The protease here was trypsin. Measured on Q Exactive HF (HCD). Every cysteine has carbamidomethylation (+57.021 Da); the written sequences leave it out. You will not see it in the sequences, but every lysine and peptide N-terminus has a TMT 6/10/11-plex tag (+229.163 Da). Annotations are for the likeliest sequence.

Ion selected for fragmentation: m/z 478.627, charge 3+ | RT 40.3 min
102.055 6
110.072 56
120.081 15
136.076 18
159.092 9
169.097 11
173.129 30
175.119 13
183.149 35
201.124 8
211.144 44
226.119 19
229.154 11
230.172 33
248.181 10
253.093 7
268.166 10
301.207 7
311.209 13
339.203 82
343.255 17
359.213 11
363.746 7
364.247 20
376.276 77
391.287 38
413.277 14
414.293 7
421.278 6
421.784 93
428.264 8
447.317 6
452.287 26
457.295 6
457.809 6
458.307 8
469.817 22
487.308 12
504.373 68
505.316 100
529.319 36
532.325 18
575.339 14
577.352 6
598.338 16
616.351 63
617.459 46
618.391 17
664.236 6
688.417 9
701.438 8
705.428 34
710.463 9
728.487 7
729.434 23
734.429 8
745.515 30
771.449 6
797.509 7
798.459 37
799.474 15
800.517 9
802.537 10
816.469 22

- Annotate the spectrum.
  376.276: y1 +K
505.316: y2 +E
705.428: y4 +SI
301.207: b1 +A
414.293: b2 +I
529.319: b3 +D
616.351: b4 +S
729.434: b5 +L
816.469: b6 +S
487.308: y2-H2O
688.417: y4-NH3
800.517: y5-H2O
598.338: b4-H2O
798.459: b6-H2O
701.438: a5
102.055: imm. E
230.172: intact tag

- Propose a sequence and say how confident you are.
  AIDSLSIEK
Certainty: 99%

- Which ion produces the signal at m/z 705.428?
  Ion y4 is the peak at m/z 705.428: the last 4 residues (SIEK), charge 1+.

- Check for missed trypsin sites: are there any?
  None.